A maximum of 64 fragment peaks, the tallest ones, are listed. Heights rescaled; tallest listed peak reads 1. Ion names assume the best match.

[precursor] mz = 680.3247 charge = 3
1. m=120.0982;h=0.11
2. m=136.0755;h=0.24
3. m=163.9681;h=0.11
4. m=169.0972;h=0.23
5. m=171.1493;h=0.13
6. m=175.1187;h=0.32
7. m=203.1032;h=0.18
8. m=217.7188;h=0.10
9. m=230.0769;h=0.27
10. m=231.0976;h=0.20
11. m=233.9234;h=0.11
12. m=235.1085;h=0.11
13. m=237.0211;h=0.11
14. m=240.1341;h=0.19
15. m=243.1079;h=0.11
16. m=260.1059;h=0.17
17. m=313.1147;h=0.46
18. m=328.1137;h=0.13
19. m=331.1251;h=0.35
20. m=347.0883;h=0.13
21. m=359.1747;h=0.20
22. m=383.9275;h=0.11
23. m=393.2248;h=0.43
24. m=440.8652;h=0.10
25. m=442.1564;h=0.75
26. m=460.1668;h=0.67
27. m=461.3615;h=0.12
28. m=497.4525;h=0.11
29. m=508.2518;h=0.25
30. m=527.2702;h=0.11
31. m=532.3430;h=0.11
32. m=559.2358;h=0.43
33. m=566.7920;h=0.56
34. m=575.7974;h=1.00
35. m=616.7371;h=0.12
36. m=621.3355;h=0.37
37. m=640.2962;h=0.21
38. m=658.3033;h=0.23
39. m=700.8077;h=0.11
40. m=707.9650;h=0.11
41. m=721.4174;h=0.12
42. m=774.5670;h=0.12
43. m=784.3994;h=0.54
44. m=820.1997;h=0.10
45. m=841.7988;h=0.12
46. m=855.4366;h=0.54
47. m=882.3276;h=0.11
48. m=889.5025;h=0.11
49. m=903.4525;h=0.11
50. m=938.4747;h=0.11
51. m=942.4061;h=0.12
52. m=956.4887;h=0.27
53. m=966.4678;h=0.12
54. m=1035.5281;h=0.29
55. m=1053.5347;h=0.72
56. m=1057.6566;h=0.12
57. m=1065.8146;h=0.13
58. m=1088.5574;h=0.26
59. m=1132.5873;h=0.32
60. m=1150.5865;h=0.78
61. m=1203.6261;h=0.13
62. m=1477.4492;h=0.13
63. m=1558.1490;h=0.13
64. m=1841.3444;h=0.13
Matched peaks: 175.1187 is y(1) +R; 393.2248 is y(3) +FA; 508.2518 is y(4) +D; 621.3355 is y(5) +I; 784.3994 is y(6) +Y; 855.4366 is y(7) +A; 956.4887 is y(8) +T; 1053.5347 is y(9) +P; 527.2702 is y(9)(2+); 1150.5865 is y(10) +P; 575.7974 is y(10)(2+); 230.0769 is b(2) +(+43.01)-AD; 331.1251 is b(3) +T; 460.1668 is b(4) +E; 559.2358 is b(5) +V; 658.3033 is b(6) +V; 938.4747 is y(8)-18; 1035.5281 is y(9)-18; 1132.5873 is y(10)-18; 566.7920 is y(10)-18(2+); 1203.6261 is y(11)-18; 313.1147 is b(3)-18; 442.1564 is b(4)-18; 640.2962 is b(6)-18; 169.0972 is internal AP; 203.1032 is internal TE-28; 231.0976 is internal TE; 235.1085 is internal AY; 260.1059 is internal VC(+57.02); 359.1747 is internal VVC(+57.02); 136.0755 is Y immonium
Possible identities:
1. (+43.01)-ADTEVVC(+57.02)APPTAYIDFAR (confidence 99%)
Modified residues: carbamylation on the N-terminus and carbamidomethylation on C7; Elemental formula: C89H135N23O30S; Calculated monoisotopic mass: 2037.9466 Da; Explained intensity: 74%; Backbone bonds with an ion: 14 of 17; From protein: Triosephosphate isomerase (TPI1, P60174); Organism: Homo sapiens; Residues the ladder does not order: A1-D2, C7-A8, F16-A17

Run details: Sample from Homo sapiens. Conditions of this sample: clinical group: histologically normal; time: adult; material: CD4+ T cells; extract: basic reversed-phase peptide fractionation; method: basic reversed-phase fractionation, LTQ Orbitrap Elite; fraction: 08. Fragmentation | HCD.